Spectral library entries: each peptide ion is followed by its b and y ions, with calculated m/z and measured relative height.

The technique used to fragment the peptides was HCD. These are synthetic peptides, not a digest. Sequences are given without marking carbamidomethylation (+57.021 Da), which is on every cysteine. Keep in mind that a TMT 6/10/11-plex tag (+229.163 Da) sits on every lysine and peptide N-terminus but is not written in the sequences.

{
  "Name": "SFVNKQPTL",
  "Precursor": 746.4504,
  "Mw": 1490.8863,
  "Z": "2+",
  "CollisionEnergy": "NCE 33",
  "Mz": [233.150,317.202,330.202,458.261,464.271,465.285,517.824,563.339,581.853,630.379,677.382,680.903,815.519,929.562,1028.630,1034.640,1162.698,1175.699],
  "h": [4,13,15,2,11,1,18,10,100,5,6,28,4,7,4,3,7,4],
  "ion": ["y2","b1","y3","y4","b2","y6^2","b5^2","b3","b6^2","b7^2","b4","b8^2","y5","y6","y7","b5","b6","y8"]
}

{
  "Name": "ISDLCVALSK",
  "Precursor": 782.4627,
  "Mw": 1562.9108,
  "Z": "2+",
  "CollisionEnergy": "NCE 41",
  "Mz": [343.254,376.276,430.286,463.308,545.313,576.392,647.429,658.397,746.497,818.428,906.528,917.496,988.534,1019.612,1101.618,1134.639,1188.650,1221.671],
  "h": [38,39,15,44,100,30,40,19,14,55,13,29,38,22,10,4,3,20],
  "ion": ["b1","y1","b2","y2","b3","y3","y4","b4","y5","b5","y6","b6","b7","y7","b8","y8","b9","y9"]
}

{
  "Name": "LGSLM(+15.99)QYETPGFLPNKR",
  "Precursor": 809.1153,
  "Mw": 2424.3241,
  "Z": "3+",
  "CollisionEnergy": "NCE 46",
  "Mz": [175.119,266.692,343.254,372.240,400.276,428.782,487.308,502.316,530.827,532.377,579.353,600.392,629.877,646.420,694.398,743.473,747.427,775.930,856.557,875.486,1060.646,1157.699,1258.747,1387.790,1550.853],
  "h": [30,1,32,9,31,3,100,2,2,7,29,96,5,2,1,33,16,1,8,8,8,30,5,3,2],
  "ion": ["y1","y2^2","b1","y4^2","b2","y5^2","b3","y6^2","y7^2","y2","y8^2","b4","y9^2","y3","y10^2","y4","b5","y11^2","y5","b6","y7","y8","y9","y10","y11"]
}

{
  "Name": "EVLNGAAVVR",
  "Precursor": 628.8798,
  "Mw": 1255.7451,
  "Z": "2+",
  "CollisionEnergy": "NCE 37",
  "Mz": [175.119,274.187,359.213,373.256,444.293,458.281,515.330,571.365,572.352,685.408,686.394,742.430,799.478,813.467,884.504,898.547,983.572],
  "h": [76,6,59,6,5,39,4,27,48,21,40,39,40,53,100,57,36],
  "ion": ["y1","y2","b1","y3","y4","b2","y5","b3","y6","b4","y7","b5","y8","b6","b7","y9","b8"]
}

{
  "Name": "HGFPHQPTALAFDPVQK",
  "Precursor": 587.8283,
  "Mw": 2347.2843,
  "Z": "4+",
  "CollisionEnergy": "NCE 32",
  "Mz": [252.671,302.205,350.731,367.229,376.276,401.547,403.219,408.245,424.251,439.242,462.921,467.248,504.334,515.775,517.298,566.298,571.319,601.817,603.403,658.359,693.878,700.456,767.412,805.431,815.482,824.925,933.489],
  "h": [4,2,35,3,33,1,5,3,2,1,1,26,100,2,1,9,12,30,14,38,40,15,5,7,1,41,13],
  "ion": ["y2^2","y3^2","y4^2","b1","y1","b9^3","b5^2","y5^2","b2","b10^3","b11^3","b6^2","y2","b7^2","y7^2","b8^2","b3","b9^2","y3","b10^2","b11^2","y4","b12^2","b5","y5","b13^2","b6"]
}

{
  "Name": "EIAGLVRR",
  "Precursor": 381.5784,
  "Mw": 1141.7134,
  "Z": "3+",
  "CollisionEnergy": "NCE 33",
  "Mz": [175.119,215.648,331.220,336.219,359.213,392.761,430.288,472.297,484.808,543.334,600.355,671.431,713.440,784.515,812.508],
  "h": [100,6,25,11,92,43,15,94,16,33,89,17,23,4,5],
  "ion": ["y1","y3^2","y2","y6^2","b1","y7^2","y3","b2","b7^2","b3","b4","y6","b5","y7","b6"]
}

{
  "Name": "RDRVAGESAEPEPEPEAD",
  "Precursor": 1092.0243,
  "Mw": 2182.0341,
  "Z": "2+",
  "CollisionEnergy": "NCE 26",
  "Mz": [386.271,431.177,501.298,650.844,657.273,657.399,763.892,876.939,883.368,989.987,1012.411,1013.569,1025.506,1170.480,1300.681,1526.776,1682.750],
  "h": [8,12,29,3,29,4,40,100,43,41,3,13,29,7,31,11,8],
  "ion": ["b1","y4","b2","b10^2","y6","b3","b12^2","b14^2","y8","b16^2","y9","b7","b17^2","y11","b10","b12","y16"]
}

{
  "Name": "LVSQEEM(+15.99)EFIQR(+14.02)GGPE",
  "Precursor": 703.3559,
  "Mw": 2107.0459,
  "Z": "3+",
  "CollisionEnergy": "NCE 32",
  "Mz": [245.113,343.254,442.323,529.273,529.355,657.413,770.416,786.456,875.456,903.966,915.498,917.484,932.477,1046.526,1062.534,1191.576,1193.562],
  "h": [85,26,54,44,25,36,84,100,16,16,73,79,46,62,21,29,17],
  "ion": ["y2","b1","b2","y5","b3","b4","y7","b5","b12^2","b13^2","b6","y8","b14^2","y9","b7","b8","y10"]
}

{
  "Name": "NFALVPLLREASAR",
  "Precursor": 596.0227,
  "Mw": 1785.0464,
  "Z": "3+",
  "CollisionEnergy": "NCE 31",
  "Mz": [175.119,246.156,344.213,401.730,404.225,491.282,506.799,533.268,556.333,562.319,612.875,627.400,648.393,675.403,689.369,691.922,721.928,727.440,770.956,774.471,806.475,984.608,1012.590],
  "h": [54,4,20,3,22,15,16,14,7,39,11,14,26,100,1,18,39,7,12,69,54,7,8],
  "ion": ["y1","y2","b1","y7^2","y4","b2","y9^2","y5","y10^2","b3","y11^2","b9^2","y12^2","b4","y6","b10^2","y13^2","b11^2","b12^2","b5","b13^2","b7","y9"]
}

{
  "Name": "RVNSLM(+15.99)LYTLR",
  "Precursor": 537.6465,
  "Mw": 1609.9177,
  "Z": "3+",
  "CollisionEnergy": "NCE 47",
  "Mz": [175.119,193.639,288.203,300.195,333.203,343.711,389.251,400.253,473.771,485.340,530.313,552.314,599.383,665.398,686.415,799.499],
  "h": [100,21,26,11,1,30,24,32,22,4,4,36,4,22,7,6],
  "ion": ["y1","b1^2","y2","b3^2","y5^2","b4^2","y3","b5^2","b6^2","b2","b7^2","y4","b3","y5","b4","b5"]
}

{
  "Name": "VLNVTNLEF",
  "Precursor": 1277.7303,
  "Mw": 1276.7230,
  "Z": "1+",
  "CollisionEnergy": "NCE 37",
  "Mz": [329.239,442.323,556.366,655.434,756.482,870.525,983.609],
  "h": [57,44,100,29,21,28,9],
  "ion": ["b1","b2","b3","b4","b5","b6","b7"]
}

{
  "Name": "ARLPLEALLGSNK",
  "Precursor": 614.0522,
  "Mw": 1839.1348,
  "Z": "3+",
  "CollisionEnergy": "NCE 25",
  "Mz": [229.158,317.690,374.232,376.276,390.768,430.774,455.290,490.319,490.808,547.350,577.351,603.892,632.403,634.372,675.919,732.940,747.456,860.540,909.572,931.577,980.609,1093.693,1206.777],
  "h": [1,1,9,7,1,3,15,11,11,52,19,100,32,76,13,5,23,4,2,7,5,10,3],
  "ion": ["b2^2","y4^2","y5^2","y1","b5^2","y6^2","b6^2","y2","b7^2","b8^2","y3","b9^2","b10^2","y4","b11^2","b12^2","y5","y6","b6","y7","b7","b8","b9"]
}

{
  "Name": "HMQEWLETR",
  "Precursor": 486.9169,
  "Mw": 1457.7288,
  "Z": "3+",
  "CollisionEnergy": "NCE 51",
  "Mz": [175.119,184.118,276.167,313.668,367.229,405.209,498.270,518.293,626.328,704.373,755.371],
  "h": [30,8,37,2,100,8,20,11,6,3,1],
  "ion": ["y1","b1^2","y2","b3^2","b1","y3","b2","y4","b3","y5","b4"]
}

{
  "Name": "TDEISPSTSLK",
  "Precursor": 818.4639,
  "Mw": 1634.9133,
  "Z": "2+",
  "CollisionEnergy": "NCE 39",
  "Mz": [331.218,376.276,446.245,489.360,575.287,576.392,677.440,688.371,764.472,775.404,861.524,872.456,948.556,959.488,1060.536,1061.640,1147.568,1190.683,1260.652,1305.710],
  "h": [18,64,89,21,100,23,13,41,9,39,49,2,27,5,4,7,4,7,2,3],
  "ion": ["b1","y1","b2","y2","b3","y3","y4","b4","y5","b5","y6","b6","y7","b7","b8","y8","b9","y9","b10","y10"]
}